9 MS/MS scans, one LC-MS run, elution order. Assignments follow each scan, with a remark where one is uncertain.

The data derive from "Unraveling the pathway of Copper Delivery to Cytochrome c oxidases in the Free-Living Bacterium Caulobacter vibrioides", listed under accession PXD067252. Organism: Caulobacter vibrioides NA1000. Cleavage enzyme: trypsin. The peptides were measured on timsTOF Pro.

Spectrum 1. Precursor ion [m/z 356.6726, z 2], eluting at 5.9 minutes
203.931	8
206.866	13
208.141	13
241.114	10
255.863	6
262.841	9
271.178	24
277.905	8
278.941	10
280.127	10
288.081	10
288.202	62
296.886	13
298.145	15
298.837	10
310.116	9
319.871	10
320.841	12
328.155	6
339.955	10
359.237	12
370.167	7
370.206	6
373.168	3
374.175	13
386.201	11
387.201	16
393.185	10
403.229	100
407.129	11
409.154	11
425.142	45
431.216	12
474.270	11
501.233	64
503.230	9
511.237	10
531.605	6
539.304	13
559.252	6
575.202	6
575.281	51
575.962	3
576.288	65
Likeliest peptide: GGPGDPGR
ID confidence: 0.40
Observed mass: 711.331 Da
Fragment matches:
501.233 y5+

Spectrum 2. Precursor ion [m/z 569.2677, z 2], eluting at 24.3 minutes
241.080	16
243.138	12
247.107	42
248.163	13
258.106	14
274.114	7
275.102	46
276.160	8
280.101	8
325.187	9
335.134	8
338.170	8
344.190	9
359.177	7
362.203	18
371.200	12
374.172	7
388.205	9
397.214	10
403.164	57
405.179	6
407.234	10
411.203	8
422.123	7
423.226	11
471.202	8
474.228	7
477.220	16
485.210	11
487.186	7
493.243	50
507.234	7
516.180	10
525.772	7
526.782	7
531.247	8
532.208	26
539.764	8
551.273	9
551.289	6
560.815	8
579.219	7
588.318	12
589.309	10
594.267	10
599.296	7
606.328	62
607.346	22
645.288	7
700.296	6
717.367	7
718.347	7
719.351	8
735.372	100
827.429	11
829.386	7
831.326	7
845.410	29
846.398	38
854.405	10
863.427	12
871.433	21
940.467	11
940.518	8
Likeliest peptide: unassigned
Observed mass: 1136.521 Da

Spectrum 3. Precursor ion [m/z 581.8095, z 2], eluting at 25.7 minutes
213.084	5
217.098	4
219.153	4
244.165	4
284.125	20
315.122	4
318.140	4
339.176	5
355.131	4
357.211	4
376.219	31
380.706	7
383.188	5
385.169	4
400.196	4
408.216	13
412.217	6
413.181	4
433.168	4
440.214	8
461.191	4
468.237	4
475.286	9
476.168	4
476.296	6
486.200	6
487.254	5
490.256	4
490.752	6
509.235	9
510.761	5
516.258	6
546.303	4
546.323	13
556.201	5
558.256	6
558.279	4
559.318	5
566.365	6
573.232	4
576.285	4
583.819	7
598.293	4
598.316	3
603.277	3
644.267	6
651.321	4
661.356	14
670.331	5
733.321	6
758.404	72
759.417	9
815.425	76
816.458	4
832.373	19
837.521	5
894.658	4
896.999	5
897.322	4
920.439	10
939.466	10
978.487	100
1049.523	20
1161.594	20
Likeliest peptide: not identified
Observed mass: 1161.604 Da

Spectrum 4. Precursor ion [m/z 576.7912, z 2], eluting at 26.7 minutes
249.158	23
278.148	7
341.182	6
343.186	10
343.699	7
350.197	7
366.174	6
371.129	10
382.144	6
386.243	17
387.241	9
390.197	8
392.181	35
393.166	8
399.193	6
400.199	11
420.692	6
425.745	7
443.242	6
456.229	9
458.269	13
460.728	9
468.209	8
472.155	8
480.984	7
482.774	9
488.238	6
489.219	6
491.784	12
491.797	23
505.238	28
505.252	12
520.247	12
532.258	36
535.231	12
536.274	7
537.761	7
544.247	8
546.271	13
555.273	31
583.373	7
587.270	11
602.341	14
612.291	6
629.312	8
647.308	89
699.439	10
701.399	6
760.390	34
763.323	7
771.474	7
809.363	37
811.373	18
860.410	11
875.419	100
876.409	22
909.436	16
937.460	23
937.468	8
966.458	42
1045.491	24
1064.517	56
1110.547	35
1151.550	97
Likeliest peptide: YIDIAASEGGR isolated at M+1
ID confidence: 0.50
Observed mass: 1151.568 Da (M+1 peak)
Fragment matches:
875.419 y9+
647.308 y7+
392.181 b3+
760.390 y8+
505.238 y5+
249.158 a2+

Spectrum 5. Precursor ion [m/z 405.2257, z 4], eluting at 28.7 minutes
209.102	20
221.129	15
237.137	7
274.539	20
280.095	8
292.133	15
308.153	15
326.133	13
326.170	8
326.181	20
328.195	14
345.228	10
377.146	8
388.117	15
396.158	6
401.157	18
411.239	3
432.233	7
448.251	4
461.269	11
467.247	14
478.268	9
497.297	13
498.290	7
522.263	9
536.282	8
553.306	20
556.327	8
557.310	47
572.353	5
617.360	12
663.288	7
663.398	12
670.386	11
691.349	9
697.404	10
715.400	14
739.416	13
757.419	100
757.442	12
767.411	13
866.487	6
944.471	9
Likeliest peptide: no confident match
Observed mass: 1616.874 Da

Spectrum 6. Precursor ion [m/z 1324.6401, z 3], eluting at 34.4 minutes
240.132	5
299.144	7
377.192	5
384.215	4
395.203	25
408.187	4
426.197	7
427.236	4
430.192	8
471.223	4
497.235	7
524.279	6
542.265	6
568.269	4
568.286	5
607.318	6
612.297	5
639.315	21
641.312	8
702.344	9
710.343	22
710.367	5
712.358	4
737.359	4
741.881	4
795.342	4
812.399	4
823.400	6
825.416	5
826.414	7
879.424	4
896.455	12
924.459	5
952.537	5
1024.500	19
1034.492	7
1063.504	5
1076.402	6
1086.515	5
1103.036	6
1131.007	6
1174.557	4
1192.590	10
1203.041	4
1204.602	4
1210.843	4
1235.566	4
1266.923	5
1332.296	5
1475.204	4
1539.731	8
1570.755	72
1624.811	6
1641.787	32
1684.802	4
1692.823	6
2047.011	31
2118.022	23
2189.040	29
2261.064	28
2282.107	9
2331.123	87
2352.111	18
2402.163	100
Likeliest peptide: no peptide assigned
Observed mass: 3970.898 Da

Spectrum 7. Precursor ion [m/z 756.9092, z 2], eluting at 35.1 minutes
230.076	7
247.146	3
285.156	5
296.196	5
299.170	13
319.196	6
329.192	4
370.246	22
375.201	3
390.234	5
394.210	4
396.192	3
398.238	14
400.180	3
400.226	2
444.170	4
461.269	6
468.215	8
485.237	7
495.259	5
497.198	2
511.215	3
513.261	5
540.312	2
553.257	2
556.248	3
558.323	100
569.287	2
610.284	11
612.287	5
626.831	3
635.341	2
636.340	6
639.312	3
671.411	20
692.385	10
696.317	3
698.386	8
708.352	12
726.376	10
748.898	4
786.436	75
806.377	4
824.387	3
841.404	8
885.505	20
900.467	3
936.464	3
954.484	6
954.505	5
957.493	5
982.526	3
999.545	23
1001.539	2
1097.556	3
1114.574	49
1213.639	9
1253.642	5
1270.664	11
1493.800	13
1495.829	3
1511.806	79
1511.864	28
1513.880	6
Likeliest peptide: none found
Observed mass: 1511.804 Da
Some peaks fit a peptide that may have been co-isolated: AGIGVDNVDIPAATAK (2+), giving b4+ 299.170, y3+ 319.196, y4+ 390.234, b5+ 398.238, y5+ 461.269, y6+ 558.323, y7+ 671.411, b8+ 726.376, y8+ 786.436, b9+ 841.404, y9+ 885.505, b10+ 954.484, y10+ 999.545, y11+ 1114.574, y12+ 1213.639, y13+ 1270.664

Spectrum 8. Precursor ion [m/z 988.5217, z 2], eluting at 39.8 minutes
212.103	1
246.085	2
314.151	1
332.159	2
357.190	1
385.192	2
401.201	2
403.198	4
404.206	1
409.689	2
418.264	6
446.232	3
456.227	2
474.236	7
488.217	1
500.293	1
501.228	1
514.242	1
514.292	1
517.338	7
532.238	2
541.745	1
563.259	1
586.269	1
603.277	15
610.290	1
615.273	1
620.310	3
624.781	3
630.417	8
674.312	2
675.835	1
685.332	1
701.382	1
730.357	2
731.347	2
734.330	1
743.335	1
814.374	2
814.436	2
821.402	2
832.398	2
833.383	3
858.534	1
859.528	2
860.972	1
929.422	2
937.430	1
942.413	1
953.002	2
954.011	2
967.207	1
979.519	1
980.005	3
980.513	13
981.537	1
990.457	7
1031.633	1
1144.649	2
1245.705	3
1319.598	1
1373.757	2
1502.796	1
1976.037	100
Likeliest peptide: no peptide assigned
Observed mass: 1975.029 Da

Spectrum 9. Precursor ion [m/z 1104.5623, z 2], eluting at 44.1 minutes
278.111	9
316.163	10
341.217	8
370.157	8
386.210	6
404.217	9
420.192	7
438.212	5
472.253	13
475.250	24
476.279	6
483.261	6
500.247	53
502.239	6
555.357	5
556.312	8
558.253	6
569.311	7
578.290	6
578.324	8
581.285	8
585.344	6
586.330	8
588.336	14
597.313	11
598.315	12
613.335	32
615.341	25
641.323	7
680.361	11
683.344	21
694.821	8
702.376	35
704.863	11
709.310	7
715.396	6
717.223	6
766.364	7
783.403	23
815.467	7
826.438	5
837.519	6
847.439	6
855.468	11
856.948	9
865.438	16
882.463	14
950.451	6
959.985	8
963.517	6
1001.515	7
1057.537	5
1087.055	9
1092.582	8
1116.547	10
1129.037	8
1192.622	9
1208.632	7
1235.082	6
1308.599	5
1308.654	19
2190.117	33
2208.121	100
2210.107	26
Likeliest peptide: no reliable match
Observed mass: 2207.110 Da